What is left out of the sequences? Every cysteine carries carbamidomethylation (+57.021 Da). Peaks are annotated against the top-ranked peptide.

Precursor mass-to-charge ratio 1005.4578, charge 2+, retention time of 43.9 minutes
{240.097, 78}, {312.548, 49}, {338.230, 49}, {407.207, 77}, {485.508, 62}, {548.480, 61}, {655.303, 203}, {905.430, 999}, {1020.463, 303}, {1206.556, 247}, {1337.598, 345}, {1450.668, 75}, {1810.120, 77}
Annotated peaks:
y(3)	407.207
y(7)	905.430
y(8)	1020.463
y(10)	1206.556
y(11)	1337.598
y(12)	1450.668
b(2)-H2O	240.097
b(6)-H2O	655.303
Putative IDs:
1) EQSSQLMSVDPQCIMTR 90%
Calculated mass: 2008.9016 Da
Error: -0.3 ppm
Explained intensity: 89%
Backbone bonds with an ion: 6 of 16
Protein: Dense granule protein GRA9 (TGGT1_251540, A0A125YWK4)
Position in protein: 189-205

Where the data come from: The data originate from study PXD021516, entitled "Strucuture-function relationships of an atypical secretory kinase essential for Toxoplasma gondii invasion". The sample was sourced from Toxoplasma gondii GT1. Protease used: trypsin. Measured on Q Exactive Plus.